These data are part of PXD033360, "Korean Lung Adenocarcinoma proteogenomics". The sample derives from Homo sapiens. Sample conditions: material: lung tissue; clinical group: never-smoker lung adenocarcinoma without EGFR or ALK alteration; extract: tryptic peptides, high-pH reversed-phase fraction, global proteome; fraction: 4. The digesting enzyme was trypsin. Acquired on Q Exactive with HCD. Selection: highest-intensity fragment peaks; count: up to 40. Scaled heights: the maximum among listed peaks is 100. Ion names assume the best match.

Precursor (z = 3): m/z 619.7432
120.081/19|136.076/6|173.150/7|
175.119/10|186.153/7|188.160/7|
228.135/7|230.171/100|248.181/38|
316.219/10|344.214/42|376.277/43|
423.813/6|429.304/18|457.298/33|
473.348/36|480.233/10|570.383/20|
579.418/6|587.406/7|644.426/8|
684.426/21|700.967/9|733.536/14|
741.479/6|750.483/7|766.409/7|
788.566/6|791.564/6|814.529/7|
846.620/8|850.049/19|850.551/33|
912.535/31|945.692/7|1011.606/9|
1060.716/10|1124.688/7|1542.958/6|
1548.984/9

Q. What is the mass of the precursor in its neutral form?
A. Computed: 1856.208 Da. Method: (m/z − 1.00728) × 3.

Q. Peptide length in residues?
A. 10 residues.

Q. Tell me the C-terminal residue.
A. K = lysine.

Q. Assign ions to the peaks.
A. 376.277 is y1+, 733.536 is y2+, 846.620 is y3+, 423.813 is y3++, 945.692 is y4+, 473.348 is y4++, 1060.716 is y5+, 587.406 is y6++, 644.426 is y7++, 700.967 is y8++, 344.214 is b1+, 457.298 is b2+, 570.383 is b3+, 684.426 is b4+, 912.535 is b6+, 1011.606 is b7+, 1124.688 is b8+, 741.479 is b9++, 316.219 is a1+, 429.304 is a2+, 228.135 is int. LN, 230.171 is tag ion

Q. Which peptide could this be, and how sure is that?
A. (tmt)-NLLNLDVIK(tmt)K(tmt) (confidence 0.99)

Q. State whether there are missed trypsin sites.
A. 1 found, after K9.

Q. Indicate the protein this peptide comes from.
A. WD repeat-containing protein 36 (WDR36, Q8NI36), residues 708 to 717.

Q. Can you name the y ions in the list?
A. y1, y2, y3, y4, y5, y6, y7 and y8.